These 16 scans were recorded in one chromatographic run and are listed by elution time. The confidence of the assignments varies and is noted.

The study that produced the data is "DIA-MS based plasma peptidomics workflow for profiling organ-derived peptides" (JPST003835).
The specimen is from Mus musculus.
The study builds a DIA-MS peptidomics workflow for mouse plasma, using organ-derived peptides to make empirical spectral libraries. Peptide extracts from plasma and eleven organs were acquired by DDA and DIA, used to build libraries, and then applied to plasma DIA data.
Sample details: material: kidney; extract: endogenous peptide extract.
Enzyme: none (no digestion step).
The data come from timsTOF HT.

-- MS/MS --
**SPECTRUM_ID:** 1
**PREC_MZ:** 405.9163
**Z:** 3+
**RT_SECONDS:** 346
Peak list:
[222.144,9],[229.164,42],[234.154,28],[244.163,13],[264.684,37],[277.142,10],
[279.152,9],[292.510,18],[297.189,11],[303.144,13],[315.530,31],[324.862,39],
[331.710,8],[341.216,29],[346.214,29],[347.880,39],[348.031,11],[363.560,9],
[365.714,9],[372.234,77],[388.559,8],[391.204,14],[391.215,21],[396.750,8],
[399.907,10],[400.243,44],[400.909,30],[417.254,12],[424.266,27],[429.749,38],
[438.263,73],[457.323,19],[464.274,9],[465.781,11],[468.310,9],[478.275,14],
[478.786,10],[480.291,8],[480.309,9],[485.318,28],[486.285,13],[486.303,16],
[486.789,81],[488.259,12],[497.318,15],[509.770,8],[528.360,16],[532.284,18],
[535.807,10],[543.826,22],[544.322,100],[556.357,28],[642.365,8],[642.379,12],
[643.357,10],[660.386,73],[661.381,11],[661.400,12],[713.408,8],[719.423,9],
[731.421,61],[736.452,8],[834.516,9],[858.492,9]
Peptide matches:
#1 SRKLAYRPPK	99%
Molecular formula: C55H94N18O13 | Calculated mass: 1214.7248 Da | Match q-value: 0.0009 | Protein: Cytochrome c1, heme protein, mitochondrial (Cyc1, Q9D0M3) | Observed mass: 1214.727 Da
Fragment annotation: b4-18^2 234.154, y2 244.163, y3 341.216, b3 372.234, precursor-18^3 399.907, precursor-17^3 400.243, b7-17^2 429.749, b7^2 438.263, a4 457.323, b8-17^2 478.275, y4-17 480.291, b4 485.318, b8^2 486.789, AYRP internal 488.259, y4 497.318, a5 528.360, b5 556.357, y5-17 643.357, y5 660.386, b6 719.423, y6 731.421, b7-17 858.492

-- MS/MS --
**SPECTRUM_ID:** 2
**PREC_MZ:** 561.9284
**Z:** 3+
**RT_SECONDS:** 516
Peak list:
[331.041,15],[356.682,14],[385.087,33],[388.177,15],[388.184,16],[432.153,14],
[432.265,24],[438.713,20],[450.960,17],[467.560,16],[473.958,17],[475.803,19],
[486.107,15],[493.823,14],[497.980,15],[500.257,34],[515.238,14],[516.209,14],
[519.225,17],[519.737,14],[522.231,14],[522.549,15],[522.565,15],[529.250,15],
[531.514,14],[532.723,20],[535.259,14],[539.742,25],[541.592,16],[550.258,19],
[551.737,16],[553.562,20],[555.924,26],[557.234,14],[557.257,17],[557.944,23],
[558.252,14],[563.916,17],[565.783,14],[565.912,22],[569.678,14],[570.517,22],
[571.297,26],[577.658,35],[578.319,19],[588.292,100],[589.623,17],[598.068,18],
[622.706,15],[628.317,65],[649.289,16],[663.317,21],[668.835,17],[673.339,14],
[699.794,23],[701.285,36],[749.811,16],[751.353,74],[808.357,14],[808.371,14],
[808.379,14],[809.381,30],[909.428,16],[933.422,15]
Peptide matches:
#1 RGASQAGM(ox)TGYGMPRQ	90%
Molecular formula: C67H110N24O23S2 | Calculated mass: 1682.7617 Da | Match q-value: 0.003 | Protein: Transgelin-2 (Tagln2, Q9WVA4) | Observed mass: 1682.763 Da
Fragment annotation: b8^2 388.177, b5 500.257, y9-18^2 519.737, b11-18^2 539.742, precursor-18^3 555.924, b6 571.297, y5 588.292, b7 628.317, y6 751.353, y7 808.379, y8 909.428, b10 933.422

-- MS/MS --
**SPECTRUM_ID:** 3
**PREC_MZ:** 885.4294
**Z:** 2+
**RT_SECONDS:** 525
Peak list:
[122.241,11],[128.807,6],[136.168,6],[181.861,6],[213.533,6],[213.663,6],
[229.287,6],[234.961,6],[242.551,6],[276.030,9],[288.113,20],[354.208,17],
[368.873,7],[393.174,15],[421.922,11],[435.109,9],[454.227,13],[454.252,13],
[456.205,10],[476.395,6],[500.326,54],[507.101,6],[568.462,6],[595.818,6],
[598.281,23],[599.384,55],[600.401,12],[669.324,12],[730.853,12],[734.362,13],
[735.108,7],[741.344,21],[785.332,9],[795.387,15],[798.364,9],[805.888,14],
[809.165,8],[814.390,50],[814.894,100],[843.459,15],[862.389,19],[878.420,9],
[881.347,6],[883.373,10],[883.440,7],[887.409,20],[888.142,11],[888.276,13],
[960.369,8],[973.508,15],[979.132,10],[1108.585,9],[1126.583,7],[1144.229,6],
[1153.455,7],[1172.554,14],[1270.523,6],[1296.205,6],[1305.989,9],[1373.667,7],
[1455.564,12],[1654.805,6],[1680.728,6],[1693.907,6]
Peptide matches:
#1 AAPASEAAEEEDVPKQK	90%
Molecular formula: C74H120N20O30 | Calculated mass: 1768.8479 Da | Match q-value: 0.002 | Protein: Large ribosomal subunit protein bL12m (Mrpl12, Q9DB15) | Observed mass: 1768.844 Da
Fragment annotation: y4 500.326, b7 598.281, y5 599.384, b8 669.324, b9 798.364, y15-17^2 805.888, y15^2 814.390, y7 843.459, b12-18 1153.455, b13 1270.523

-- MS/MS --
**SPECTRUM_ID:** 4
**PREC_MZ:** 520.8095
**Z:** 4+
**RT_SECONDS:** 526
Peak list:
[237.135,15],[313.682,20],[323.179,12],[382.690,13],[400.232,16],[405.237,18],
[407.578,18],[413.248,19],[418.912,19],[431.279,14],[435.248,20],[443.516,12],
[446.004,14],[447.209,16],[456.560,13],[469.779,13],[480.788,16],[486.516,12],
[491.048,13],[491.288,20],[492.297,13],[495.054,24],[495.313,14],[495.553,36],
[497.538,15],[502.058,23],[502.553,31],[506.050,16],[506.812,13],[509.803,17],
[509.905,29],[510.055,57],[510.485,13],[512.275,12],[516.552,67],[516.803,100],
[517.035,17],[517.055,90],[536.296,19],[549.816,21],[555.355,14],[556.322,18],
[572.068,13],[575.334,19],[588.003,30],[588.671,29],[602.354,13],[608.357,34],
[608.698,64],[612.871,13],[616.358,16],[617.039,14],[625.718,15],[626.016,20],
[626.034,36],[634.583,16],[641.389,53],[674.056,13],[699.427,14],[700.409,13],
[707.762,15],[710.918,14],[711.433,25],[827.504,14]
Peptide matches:
#1 TRVAAGSRGAAVRKGSPRLLG	90%
Molecular formula: C87H158N34O25 | Calculated mass: 2079.2137 Da | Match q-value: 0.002 | Protein: Prostaglandin E synthase 2 (Ptges2, Q8BWM0) | Observed mass: 2079.209 Da
Fragment annotation: b8^2 400.232, y9^2 492.297, precursor-17^4 516.552, precursor-17^4 iso1 516.803, precursor-17^4 iso2 517.055, y5 555.355, b6 556.322, y18^3 575.334, y19^3 608.357, y12^2 612.871, y13^2 641.389, b15-18^2 710.918, y8 827.504

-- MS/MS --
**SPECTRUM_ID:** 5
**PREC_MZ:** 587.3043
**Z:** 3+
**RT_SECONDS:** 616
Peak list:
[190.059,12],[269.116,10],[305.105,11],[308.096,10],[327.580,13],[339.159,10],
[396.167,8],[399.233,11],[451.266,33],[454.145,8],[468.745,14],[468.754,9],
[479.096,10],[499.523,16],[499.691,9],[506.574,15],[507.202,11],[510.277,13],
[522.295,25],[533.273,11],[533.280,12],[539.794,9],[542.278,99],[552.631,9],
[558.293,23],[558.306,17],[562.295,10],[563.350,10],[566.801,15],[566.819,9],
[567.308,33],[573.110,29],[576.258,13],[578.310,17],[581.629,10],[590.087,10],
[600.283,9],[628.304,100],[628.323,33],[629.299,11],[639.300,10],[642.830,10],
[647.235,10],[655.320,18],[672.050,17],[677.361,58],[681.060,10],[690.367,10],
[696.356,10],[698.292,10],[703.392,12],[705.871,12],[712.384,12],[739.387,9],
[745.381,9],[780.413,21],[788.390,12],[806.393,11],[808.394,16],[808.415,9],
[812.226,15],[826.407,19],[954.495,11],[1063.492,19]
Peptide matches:
#1 LERGGDPTKEPEPVVH	90%
Molecular formula: C76H122N22O26 | Calculated mass: 1758.8901 Da | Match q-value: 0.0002 | Protein: NADH dehydrogenase [ubiquinone] 1 beta subcomplex subunit 8, mitochondrial (Ndufb8, Q9D6J5) | Observed mass: 1758.891 Da
Fragment annotation: b3 399.233, y4 451.266, b9-18^2 468.745, PEPVV internal 522.295, b10-18^2 533.273, b10^2 542.278, y10-17^2 558.293, y5-18 562.295, y10^2 566.801, precursor-17^3 581.629, b6 628.304, b12^2 655.320, y6 677.361, y7-18 788.390, y7 806.393, b8-18 808.394, b8 826.407, b9 954.495

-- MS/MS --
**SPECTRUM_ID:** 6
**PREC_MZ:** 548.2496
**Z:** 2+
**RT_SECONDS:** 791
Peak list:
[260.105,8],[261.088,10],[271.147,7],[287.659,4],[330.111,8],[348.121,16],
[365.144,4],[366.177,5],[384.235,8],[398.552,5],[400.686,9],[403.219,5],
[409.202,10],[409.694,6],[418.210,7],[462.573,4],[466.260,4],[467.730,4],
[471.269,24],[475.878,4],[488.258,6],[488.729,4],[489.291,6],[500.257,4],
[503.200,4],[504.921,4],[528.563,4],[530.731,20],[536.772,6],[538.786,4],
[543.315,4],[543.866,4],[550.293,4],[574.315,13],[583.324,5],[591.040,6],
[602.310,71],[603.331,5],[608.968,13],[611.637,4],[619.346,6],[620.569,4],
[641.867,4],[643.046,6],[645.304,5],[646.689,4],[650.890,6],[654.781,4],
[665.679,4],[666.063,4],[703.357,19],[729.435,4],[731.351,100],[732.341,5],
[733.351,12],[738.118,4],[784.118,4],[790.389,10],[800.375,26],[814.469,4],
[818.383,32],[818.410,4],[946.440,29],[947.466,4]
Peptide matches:
#1 NRISMESQM	99%
Molecular formula: C42H74N14O16S2 | Calculated mass: 1094.4849 Da | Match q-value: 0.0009 | Protein: Inward rectifier potassium channel 16 (Kcnj16, Q9Z307) | Observed mass: 1094.485 Da
Fragment annotation: y2-18 260.105, y2-17 261.088, b2 271.147, y3-17 348.121, y3 365.144, b6^2 366.177, b3 384.235, b7-18^2 400.686, b7^2 409.694, b4 471.269, a5 574.315, b5 602.310, a6 703.357, b6 731.351, a7 790.389, b7-18 800.375, b7 818.383, b8 946.440

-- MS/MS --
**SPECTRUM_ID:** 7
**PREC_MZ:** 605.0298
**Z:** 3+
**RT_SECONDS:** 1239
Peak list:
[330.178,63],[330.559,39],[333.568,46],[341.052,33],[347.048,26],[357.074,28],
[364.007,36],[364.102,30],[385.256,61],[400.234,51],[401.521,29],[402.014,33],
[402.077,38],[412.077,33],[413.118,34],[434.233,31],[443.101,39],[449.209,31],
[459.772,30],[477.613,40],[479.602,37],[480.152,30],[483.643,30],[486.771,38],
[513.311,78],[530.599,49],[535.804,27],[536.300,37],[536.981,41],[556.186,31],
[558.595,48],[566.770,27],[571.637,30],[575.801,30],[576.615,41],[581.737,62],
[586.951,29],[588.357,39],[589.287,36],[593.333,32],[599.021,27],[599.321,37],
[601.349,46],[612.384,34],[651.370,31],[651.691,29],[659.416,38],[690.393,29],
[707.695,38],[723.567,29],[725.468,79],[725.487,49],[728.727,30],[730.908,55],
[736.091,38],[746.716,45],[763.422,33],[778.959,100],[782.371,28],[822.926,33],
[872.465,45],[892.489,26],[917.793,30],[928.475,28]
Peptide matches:
#1 QKPPKEPSPVLVQPLR	90%
Molecular formula: C83H141N23O22 | Calculated mass: 1812.0622 Da | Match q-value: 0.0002 | Protein: La-related protein 4 (Larp4, Q8BWW4) | Observed mass: 1812.068 Da
Fragment annotation: y3 385.256, b4-17 434.233, y4 513.311, b10-18^2 535.804, b10-17^2 536.300, precursor-18^3 599.021, b11^2 601.349, y5 612.384, b6-18 690.393, y6 725.468, y14^2 778.959, b8 892.489

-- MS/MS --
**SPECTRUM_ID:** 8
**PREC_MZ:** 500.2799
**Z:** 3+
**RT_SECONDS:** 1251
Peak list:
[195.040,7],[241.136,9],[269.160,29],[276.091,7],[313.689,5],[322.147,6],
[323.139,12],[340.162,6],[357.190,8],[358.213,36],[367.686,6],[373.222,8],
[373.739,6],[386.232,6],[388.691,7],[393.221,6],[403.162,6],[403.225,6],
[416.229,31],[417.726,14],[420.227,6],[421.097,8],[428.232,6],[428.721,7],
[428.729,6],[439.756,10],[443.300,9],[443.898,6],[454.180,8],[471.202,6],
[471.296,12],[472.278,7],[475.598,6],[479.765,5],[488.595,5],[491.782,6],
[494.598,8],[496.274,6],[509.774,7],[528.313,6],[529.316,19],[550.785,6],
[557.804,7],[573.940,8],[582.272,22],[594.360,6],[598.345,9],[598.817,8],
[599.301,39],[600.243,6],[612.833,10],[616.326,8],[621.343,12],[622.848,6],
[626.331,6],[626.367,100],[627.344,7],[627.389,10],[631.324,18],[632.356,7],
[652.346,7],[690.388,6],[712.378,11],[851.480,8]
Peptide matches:
#1 GSIKMNNKPLFLH	99%
Molecular formula: C68H111N19O17S | Calculated mass: 1497.8126 Da | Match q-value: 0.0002 | Protein: Tensin-1 (Tns1, E9Q0S6) | Observed mass: 1497.818 Da
Fragment annotation: y2 269.160, y5^2 313.689, NNK internal 357.190, PLF internal 358.213, b4 386.232, y3 416.229, b8-18^2 428.232, b8-17^2 428.721, PLFL internal 471.296, y8^2 491.782, precursor-17^3 494.598, y4 529.316, y10-17^2 612.833, y10^2 621.343, y5 626.367, b6 631.324, y7-17 851.480

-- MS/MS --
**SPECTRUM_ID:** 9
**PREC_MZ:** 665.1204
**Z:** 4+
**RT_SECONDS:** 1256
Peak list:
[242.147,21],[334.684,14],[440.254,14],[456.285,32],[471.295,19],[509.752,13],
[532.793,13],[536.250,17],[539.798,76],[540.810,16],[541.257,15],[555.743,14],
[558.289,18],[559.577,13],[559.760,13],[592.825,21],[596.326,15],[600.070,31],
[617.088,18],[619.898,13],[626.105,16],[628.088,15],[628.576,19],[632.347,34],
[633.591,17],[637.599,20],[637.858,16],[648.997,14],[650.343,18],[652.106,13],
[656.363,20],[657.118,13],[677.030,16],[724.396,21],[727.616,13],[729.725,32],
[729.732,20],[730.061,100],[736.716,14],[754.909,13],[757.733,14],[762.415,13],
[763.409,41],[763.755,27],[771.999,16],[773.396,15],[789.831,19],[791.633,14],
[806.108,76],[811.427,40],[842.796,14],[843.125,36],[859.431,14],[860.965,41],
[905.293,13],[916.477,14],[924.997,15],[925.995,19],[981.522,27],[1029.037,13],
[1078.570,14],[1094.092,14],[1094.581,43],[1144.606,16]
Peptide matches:
#1 IQKTPQIQVYSRHPPENGKPNIL	90%
Molecular formula: C119H193N35O34 | Calculated mass: 2656.4449 Da | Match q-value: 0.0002 | Protein: Beta-2-microglobulin (B2m, P01887) | Observed mass: 2656.452 Da
Fragment annotation: b2 242.147, TPQI internal 440.254, y4 456.285, b4 471.295, y10^2 539.798, y19^3 729.725, y20^3 763.409, y21^3 806.108, y14^2 811.427, b22^3 842.796, b22^3 iso1 843.125, y15^2 860.965, y16-17^2 916.477, y16^2 924.997, y9 981.522, b18-17^2 1029.037, y10 1078.570, y19^2 1094.092, y20^2 1144.606

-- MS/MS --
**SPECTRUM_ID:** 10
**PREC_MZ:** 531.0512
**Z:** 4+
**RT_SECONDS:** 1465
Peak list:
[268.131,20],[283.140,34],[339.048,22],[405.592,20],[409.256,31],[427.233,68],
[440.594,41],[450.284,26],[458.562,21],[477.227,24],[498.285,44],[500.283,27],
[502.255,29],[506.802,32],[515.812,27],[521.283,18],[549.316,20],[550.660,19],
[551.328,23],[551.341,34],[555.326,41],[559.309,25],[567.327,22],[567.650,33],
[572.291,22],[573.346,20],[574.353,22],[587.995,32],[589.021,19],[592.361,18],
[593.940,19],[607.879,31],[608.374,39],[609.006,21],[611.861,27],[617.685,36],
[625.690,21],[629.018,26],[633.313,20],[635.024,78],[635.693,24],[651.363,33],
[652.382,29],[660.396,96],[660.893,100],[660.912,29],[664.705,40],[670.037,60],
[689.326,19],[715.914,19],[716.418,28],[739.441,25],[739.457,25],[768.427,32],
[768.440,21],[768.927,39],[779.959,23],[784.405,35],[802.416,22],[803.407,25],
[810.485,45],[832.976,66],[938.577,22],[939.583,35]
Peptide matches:
#1 LGTWKSEPGQVKAAIKHALS	99%
Molecular formula: C96H157N27O27 | Calculated mass: 2120.1742 Da | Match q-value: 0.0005 | Observed mass: 2120.176 Da
Fragment annotation: PGQ internal 283.140, y4 427.233, y13^3 440.594, AIKH internal 450.284, y5 555.326, y11-18^2 574.353, y12^2 611.861, b18^3 635.024, y13^2 660.396, y13^2 iso1 660.893, y19^3 670.037, y14-18^2 715.914, y14-18^2 iso1 716.418, y7 739.441, y15^2 768.427, y15^2 iso1 768.927, b7-18 784.405, b7 802.416, y8 810.485, y9 938.577

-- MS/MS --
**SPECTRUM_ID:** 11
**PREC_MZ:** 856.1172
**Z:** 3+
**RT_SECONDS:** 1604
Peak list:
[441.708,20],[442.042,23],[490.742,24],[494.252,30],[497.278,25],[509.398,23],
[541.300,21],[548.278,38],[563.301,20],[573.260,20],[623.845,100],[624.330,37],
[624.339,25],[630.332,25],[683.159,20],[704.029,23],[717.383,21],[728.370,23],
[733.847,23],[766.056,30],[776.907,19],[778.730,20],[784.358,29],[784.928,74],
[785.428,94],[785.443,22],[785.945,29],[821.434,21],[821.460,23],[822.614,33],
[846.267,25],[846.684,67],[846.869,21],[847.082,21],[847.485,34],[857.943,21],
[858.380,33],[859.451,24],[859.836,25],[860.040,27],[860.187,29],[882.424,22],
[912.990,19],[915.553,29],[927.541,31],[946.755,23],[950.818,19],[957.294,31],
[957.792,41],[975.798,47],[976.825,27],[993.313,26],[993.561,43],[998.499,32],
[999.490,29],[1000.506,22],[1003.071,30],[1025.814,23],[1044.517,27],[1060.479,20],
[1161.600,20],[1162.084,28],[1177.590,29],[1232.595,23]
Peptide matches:
#1 TLPQTGGSQQPPQPQQAYSQKALL	60%
Observed mass: 2565.330 Da
Fragment annotation: b5 541.300, y11^2 623.845, y14^2 784.928, y14^2 iso1 785.428, y16^2 912.990, b10 998.499

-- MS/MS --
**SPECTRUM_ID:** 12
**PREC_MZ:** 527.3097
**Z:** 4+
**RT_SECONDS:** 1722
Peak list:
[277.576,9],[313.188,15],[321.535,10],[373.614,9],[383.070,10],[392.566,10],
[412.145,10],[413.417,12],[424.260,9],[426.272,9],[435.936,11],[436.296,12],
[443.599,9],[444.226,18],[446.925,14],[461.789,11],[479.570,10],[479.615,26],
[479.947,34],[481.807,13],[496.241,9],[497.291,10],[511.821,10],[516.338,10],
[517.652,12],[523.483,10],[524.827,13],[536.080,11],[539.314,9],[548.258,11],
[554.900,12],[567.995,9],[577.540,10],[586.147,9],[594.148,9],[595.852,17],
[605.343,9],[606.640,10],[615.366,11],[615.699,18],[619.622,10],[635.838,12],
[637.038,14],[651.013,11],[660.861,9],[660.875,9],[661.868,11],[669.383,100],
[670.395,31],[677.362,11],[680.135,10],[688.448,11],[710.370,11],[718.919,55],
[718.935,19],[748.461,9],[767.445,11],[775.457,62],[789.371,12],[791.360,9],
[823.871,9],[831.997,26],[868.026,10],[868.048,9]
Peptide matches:
#1 MIQAILVFNNHGKPRLVR	90%
Molecular formula: C95H160N30O22S | Calculated mass: 2105.2044 Da | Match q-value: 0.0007 | Protein: AP-3 complex subunit sigma-2 (Ap3s2, Q8BSZ2) | Observed mass: 2105.210 Da
Fragment annotation: IQA internal 313.188, y8^3 321.535, IQAI internal 426.272, b4 444.226, y12^3 479.615, y12^3 iso1 479.947, y8^2 481.807, y10^2 595.852, b12-18^2 660.861, y11-17^2 660.875, y11^2 669.383, b6 670.395, y12^2 718.919, y13^2 775.457, y14^2 831.997

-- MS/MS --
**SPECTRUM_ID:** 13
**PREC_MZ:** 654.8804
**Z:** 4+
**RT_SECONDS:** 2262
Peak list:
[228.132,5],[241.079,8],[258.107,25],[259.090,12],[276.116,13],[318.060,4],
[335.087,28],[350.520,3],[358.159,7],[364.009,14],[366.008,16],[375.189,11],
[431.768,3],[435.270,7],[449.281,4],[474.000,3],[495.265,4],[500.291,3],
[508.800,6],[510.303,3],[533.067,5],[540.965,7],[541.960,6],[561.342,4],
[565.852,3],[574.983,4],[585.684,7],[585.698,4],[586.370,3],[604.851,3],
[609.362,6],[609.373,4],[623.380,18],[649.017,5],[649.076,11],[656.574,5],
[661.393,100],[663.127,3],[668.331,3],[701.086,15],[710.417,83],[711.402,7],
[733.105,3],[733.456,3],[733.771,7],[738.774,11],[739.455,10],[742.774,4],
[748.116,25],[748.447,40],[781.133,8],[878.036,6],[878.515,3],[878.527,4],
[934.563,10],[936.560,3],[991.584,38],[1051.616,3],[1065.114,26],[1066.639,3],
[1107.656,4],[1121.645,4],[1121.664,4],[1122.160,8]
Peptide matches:
#1 QGRSIKKAFLSPRTALINFLVQE	90%
Molecular formula: C119H198N34O32 | Calculated mass: 2615.4911 Da | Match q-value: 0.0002 | Protein: Probable leucine--tRNA ligase, mitochondrial (Lars2, Q8VDC0) | Observed mass: 2615.492 Da
Fragment annotation: IN internal 228.132, y2-18 258.107, y2-17 259.090, y2 276.116, y3-17 358.159, y3 375.189, b8^2 435.270, b9-17^2 500.291, b9^2 508.800, b16^3 585.684, b17^3 623.380, b18^3 661.393, b19^3 710.417, b20^3 748.116, b20^3 iso1 748.447, b21^3 781.133, b17^2 934.563, b18^2 991.584, b19^2 1065.114, b20^2 1121.664, b20^2 iso1 1122.160

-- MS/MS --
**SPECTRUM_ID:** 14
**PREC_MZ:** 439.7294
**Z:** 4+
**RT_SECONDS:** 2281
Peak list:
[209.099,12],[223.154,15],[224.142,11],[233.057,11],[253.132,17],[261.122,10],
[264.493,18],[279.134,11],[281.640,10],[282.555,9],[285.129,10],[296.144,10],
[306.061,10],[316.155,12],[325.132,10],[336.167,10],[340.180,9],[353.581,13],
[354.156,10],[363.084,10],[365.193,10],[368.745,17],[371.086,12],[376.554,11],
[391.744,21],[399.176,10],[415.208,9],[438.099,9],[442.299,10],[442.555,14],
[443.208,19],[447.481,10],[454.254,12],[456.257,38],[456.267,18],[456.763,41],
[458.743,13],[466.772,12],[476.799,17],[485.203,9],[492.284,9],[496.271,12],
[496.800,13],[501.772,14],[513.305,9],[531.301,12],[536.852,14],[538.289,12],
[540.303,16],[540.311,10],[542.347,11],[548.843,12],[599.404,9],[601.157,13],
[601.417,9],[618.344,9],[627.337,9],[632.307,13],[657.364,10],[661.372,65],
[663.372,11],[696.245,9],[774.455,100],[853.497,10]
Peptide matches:
#1 GTHFFSPAHIMRLLE	90%
Molecular formula: C81H122N22O20S | Calculated mass: 1754.8926 Da | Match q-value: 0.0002 | Protein: Peroxisomal bifunctional enzyme (Ehhadh, Q9DBM2) | Observed mass: 1754.888 Da
Fragment annotation: a4 415.208, b4 443.208, y7^2 456.257, y7^2 iso1 456.763, y4-17 513.305, y9-18^2 531.301, HIMR internal 538.289, y9^2 540.303, y11^2 657.364, y5 661.372, y6 774.455

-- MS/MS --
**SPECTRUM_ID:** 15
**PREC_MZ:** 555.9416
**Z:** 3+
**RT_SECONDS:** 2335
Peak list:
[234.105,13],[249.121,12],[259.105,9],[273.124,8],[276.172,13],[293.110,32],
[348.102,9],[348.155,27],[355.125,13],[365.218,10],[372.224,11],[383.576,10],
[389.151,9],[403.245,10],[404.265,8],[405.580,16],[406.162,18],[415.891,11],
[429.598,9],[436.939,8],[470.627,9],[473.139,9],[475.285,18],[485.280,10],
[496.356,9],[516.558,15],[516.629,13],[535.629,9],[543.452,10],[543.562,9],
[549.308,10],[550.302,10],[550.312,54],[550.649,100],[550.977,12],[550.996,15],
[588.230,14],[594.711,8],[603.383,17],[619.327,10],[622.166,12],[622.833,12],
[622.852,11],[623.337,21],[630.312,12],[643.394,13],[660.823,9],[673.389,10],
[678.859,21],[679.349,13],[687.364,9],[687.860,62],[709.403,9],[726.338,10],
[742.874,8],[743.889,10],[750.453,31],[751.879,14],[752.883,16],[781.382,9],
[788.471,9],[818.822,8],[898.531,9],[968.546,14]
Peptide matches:
#1 YEEFEAFFKKLSQ	99%
Molecular formula: C80H112N16O23 | Calculated mass: 1664.8086 Da | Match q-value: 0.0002 | Protein: Protein S100-G (S100g, P97816) | Observed mass: 1664.803 Da
Fragment annotation: y2 234.105, b2 293.110, y4 475.285, y9^2 549.308, y5 603.383, y10^2 622.833, y11^2 687.364, y12-18^2 742.874, y6 750.453, y12^2 751.879, y8 968.546

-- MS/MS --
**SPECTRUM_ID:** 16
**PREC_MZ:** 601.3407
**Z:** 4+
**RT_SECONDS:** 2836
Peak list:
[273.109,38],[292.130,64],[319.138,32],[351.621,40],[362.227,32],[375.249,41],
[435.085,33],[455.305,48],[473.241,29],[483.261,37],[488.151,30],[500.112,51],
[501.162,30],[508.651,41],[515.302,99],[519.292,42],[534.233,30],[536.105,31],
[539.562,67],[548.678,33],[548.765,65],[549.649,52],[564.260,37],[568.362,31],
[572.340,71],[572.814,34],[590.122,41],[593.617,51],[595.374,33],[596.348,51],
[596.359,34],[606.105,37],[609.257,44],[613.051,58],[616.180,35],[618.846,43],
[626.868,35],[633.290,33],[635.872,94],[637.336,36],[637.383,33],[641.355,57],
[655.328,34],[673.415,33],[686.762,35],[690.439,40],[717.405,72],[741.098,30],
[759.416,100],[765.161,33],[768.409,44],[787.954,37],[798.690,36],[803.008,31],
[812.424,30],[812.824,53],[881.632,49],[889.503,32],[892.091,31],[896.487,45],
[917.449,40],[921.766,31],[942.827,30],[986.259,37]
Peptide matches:
#1 (ac)-ARNVLYPLYQLGGPQLRVFR	90%
Molecular formula: C112H176N32O27 | Calculated mass: 2401.3383 Da | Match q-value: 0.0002 | Protein: Large ribosomal subunit protein uL23m (Mrpl23, O35972) | Observed mass: 2401.334 Da
Fragment annotation: b4 483.261, y9^2 515.302, b5 596.348, y11^2 635.872, y5-17 673.415, y5 690.439, y12^2 717.405, b6 759.416